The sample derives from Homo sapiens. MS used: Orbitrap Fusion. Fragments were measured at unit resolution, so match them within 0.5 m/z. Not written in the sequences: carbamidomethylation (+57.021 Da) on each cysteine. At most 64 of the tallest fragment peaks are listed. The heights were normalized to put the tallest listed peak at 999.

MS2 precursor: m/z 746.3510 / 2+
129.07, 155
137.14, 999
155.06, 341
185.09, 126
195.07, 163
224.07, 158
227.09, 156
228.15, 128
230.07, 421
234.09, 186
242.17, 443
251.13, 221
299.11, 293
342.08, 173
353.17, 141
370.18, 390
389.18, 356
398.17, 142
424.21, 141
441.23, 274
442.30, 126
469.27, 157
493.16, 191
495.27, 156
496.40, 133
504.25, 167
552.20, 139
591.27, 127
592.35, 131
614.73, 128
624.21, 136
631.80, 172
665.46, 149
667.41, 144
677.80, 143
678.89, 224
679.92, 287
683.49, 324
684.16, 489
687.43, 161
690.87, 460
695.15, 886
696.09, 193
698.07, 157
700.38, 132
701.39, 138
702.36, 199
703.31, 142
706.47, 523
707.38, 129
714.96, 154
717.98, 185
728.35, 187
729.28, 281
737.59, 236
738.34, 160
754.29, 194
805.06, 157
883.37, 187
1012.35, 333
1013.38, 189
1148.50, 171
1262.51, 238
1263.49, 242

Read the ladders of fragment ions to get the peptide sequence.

A precursor at m/z 746.3510 with charge 2+ means a neutral mass of 1490.687 Da.

We read the y series from the C-terminus, starting from water plus a proton (19.018):
y(n) 155.06: +136.04 = a gap, not read here
y(n) 242.17: +87.11 = S
y(n) 389.18: +147.01 = F
y(n) 504.25: +115.07 = D
y(n) 667.41: +163.16 = Y
y(n) 754.29: +86.88 = S
y(n) 883.37: +129.08 = E
y(n) 1012.35: +128.98 = E
y(n) 1148.50: +136.15 = a gap, not read here
y(n) 1262.51: +114.01 = N
From: last y ion; to: whole peptide (MH+); difference: 229.18 = a gap that fits D + N, or K/Q + T (order open)

The b-ion series, read from the N-terminus, with a start of 1.007 (one proton):
b2 230.07: +229.06 = a gap that fits D + N, or K/Q + T (order open)
b(n) 738.34: +508.27 = a gap, not read here

Partial sequence: [229.06]N[136.15]EESYDFS[136.04].

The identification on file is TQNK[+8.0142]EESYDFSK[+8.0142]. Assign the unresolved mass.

- TQ: calculated 229.106, observed 229.06
- K[+8.0142]: calculated 136.109, observed 136.15
- K[+8.0142]: calculated 136.109, observed 136.04
Total: 1490.686 Da calculated, 1490.687 Da from the precursor.

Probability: 0.99
Peaks accounted for:
y1: 155.06
y2: 242.17
y3: 389.18
y4: 504.25
y5: 667.41
y6: 754.29
y7: 883.37
y8: 1012.35
y9: 1148.50
y10: 1262.51
y10 2+: 631.80
b2: 230.07
b6: 738.34
b9 2+: 552.20
y1-H2O: 137.14
y2-H2O: 224.07
b5-H2O: 591.27
y8 M+1: 1013.38